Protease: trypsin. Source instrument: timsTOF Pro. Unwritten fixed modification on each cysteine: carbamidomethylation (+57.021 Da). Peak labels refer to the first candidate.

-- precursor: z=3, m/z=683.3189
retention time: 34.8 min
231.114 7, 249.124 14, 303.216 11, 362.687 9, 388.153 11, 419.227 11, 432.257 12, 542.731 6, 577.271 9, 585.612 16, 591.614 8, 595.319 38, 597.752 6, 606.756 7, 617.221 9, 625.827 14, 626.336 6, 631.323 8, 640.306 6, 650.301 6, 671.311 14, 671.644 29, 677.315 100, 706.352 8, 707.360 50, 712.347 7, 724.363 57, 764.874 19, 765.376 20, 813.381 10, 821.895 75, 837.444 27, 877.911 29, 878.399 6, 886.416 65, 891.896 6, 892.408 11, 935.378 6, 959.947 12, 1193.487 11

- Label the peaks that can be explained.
  677.315 p-H2O 3+
821.895 y12 2+
886.416 y13 2+
724.363 y5
707.360 y10 2+
595.319 y4
877.911 y13-NH3 2+
837.444 y6
765.376 y11 2+ 13C
764.874 y11 2+
249.124 a2
625.827 y9 2+
959.947 y14 2+
432.257 y3
1193.487 b9-H2O
303.216 y2
388.153 b3-H2O
419.227 y6 2+
813.381 y12-NH3 2+
362.687 y5 2+
617.221 b5-H2O
577.271 YRQE internal
706.352 y5-H2O
640.306 y14 3+

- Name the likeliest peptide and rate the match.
    EFENDYRQEIEYEKR (very high, 99%)